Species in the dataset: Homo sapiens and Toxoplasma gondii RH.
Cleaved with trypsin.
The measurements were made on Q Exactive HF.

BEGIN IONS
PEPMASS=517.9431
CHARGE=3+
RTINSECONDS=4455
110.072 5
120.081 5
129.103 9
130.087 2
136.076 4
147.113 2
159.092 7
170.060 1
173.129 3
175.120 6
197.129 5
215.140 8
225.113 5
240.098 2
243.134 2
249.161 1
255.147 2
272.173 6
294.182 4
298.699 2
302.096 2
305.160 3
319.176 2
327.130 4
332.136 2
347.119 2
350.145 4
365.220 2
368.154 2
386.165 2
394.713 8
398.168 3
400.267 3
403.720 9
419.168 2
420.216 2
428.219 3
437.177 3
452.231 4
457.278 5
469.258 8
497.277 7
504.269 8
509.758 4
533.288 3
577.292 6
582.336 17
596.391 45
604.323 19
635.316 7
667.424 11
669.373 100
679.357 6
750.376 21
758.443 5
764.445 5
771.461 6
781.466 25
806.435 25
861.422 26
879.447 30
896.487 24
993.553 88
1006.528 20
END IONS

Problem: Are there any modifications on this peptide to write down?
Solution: Yes, the peptide has carbamidomethylation on C4.

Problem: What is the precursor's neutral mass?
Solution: 1550.807 Da, which is the difference m/z − 1.00728 multiplied by 3.

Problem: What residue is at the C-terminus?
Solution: R, that is, arginine.

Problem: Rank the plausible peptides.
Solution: VLWC(cam)PDNAPVKPR
Chance of being right: 99%

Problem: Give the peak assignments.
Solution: 159.092: W immonium, 175.120: y1, 255.147: y2-NH3, 272.173: y2, 298.699: y5^2, 327.130: internal PDN, 398.168: internal PDNA, 400.267: y3, 497.277: y9^2, 577.292: y10^2, 596.391: y5, 667.424: y6, 764.445: y7-NH3, 781.466: y7, 896.487: y8, 993.553: y9